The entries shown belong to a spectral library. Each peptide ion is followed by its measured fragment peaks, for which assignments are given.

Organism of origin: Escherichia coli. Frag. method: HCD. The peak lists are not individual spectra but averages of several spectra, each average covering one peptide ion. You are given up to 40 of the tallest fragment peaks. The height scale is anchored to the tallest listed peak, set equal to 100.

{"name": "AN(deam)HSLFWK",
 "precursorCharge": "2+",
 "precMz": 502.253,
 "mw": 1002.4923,
 "mzs": [101.071,110.071,120.081,129.102,130.066,130.087,136.076,143.118,145.097,147.113,156.077,159.092,164.082,170.060,171.113,173.129,175.119,185.165,187.088,199.181,201.123,218.150,225.099,227.176,253.095,288.172,296.135,324.130,333.193,340.125,348.195,393.152,409.223,411.164,435.199,453.211,480.263,506.236,643.323,680.378],
 "intensities": [14,83,64,66,15,58,29,14,18,73,24,100,11,11,11,11,53,15,11,20,23,23,37,12,22,15,13,14,36,12,11,18,19,11,12,13,14,17,12,16],
 "label": ["","imm H","imm F","y1-H2O","","y1-NH3","","","","y1","","imm W","","","","internal SL-CO","","","","","internal SL","","internal HS","","internal N(deam)H","","a3","b3","y2","internal N(deam)HS","internal SLF","b4-H2O","y6 2+","b4","","internal N(deam)HSL","y3","b5-H2O","","y5"]}
Conf.: 99%

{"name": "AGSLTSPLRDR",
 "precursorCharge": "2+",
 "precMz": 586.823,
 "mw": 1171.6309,
 "mzs": [84.082,86.097,110.072,112.088,120.082,129.067,129.103,146.699,147.113,175.120,198.088,216.099,217.120,244.166,249.125,283.178,290.147,301.189,311.173,314.173,328.697,372.213,380.238,422.738,479.281,522.795,536.807,551.306,564.815,569.309,571.820,577.821,639.361,656.386,726.393,743.418,827.442,844.468,998.531,1016.543],
 "intensities": [7,36,8,16,23,6,15,7,10,100,7,28,7,7,11,10,7,11,10,15,7,10,12,7,7,12,15,9,13,12,14,42,30,8,29,8,34,9,48,13],
 "label": ["","imm L/I","","imm R-NH3","","b2","","","","y1","b3-H2O","b3","","","","","y2","","b4-H2O","","y5 2+","y6 2+","","y7 2+","y8 2+","y9 2+","","y10 2+","","","","p-H2O 2+","y5-NH3","y5","y6-NH3","y6","y7-NH3","y7","b10",""]}
Conf.: 99%

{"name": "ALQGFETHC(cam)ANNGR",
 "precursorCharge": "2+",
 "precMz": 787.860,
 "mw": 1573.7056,
 "mzs": [120.081,124.471,124.477,124.488,124.497,124.512,124.517,124.530,124.534,124.541,124.554,124.560,124.565,124.572,124.580,124.585,124.590,124.597,157.134,175.119,185.128,301.767,301.787,304.161,370.207,460.226,531.263,540.281,558.296,590.266,671.324,687.288,689.335,691.293,828.352,929.402,1058.440,1205.510,1262.535,1373.572],
 "intensities": [9,13,21,18,14,14,14,19,16,63,78,19,73,100,37,9,91,10,60,35,24,10,62,10,13,19,28,19,17,21,25,23,21,55,41,58,43,21,58,9],
 "label": ["imm F","","","","","","","","","","","","","","","","","","a2","y1","b2","","","","b4","y4","y5","","","","","y12-NH3 2+","","y6","y7","y8","y9","y10","y11","y12-NH3"]}
Conf.: 99%